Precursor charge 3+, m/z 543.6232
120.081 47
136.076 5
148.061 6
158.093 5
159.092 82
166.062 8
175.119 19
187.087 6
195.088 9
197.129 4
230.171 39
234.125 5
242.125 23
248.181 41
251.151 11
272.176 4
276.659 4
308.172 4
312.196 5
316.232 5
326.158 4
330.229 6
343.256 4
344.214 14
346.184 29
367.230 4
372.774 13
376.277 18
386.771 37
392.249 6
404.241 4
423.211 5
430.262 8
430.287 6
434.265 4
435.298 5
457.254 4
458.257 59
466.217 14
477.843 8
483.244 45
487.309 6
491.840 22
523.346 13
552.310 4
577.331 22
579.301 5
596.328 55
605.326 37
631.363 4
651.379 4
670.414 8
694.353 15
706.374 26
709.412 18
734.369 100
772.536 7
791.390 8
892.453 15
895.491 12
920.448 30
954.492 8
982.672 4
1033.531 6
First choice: [TMT6plex]-NNFEWILHGNR (confident)
Modified residues: a TMT 6/10/11-plex tag on the N-terminus
Formula: C71[13C]4H110N21[15N]O19
Theoretical neutral mass: 1627.8422 Da
Mass error: +3.4 ppm
Explained intensity: 70%
Bond coverage: 9 of 10
Source protein: Zinc finger CCCH-type antiviral protein 1 (Zc3hav1, Q3UPF5)
Protein positions: 891-901
Protein's organism: Mus musculus
Precursor neutral mass: 1627.848 Da
Residues whose order the peaks leave open: G9-N10
Peak assignments:
ion	m/z
y1	175.119
y3	346.184
y4	483.244
y4^2	242.125
y5	596.328
y6	709.412
y7	895.491
b1	344.214
b2	458.257
b3	605.326
b4	734.369
b5	920.448
b6	1033.531
y1-NH3	158.093
y4-NH3	466.217
y5-NH3	579.301
a2	430.262
a3	577.331
a4	706.374
a5	892.453
internal-HG	195.088
internal-LH	251.151
internal-LHG	308.172
immonium F	120.081
immonium W	159.092
intact tag	230.171

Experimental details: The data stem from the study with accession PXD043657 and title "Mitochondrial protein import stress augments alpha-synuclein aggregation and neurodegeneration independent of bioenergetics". The sample comes from Mus musculus. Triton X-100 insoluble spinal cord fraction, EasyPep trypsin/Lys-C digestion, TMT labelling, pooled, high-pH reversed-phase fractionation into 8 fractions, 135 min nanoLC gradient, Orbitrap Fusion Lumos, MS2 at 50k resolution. The protein sample was treated with trypsin for digestion. Mass spectrometer used: Orbitrap Fusion Lumos.